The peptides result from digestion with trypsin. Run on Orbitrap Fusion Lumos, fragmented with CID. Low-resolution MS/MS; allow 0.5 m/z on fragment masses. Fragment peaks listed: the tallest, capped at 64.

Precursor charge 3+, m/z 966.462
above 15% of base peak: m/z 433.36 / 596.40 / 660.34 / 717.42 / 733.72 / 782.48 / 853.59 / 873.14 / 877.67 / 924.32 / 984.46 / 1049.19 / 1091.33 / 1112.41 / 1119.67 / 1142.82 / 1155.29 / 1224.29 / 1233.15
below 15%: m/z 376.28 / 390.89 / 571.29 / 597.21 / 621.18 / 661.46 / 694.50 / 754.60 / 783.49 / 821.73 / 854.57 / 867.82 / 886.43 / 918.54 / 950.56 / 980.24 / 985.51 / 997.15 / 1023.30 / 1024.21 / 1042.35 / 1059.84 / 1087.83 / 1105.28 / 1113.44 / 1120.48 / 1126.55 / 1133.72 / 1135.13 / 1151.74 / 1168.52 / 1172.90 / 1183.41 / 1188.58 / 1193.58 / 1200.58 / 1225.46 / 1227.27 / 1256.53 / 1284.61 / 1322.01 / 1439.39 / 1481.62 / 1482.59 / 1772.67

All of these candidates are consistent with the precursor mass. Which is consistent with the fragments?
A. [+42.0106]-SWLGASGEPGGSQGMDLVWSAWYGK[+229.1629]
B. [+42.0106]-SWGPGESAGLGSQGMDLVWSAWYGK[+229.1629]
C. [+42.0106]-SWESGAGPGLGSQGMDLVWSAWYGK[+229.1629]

C

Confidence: 99%
Peak identities: 1091.33 y18^2 | 1119.67 y19^2 | 596.40 y3 | 433.36 y2 | 660.34 b6 | 782.48 y4 | 1155.29 y20^2 | 877.67 b18-H2O^2 | 1233.15 b23^2 | 1224.29 b23-H2O^2 | 984.46 b10 | 717.42 b7 | 853.59 y5 | 1023.30 b20^2 | 854.57 y5 13C | 571.29 b5-H2O | 597.21 y3 13C | 821.73 y12^2 | 1227.27 y22^2 | 1126.55 y7 | 886.43 b18^2 | 1256.53 b13 | 376.28 y1 | 985.51 b10 13C | 661.46 b6 13C | 783.49 y4 13C | 1151.74 b22^2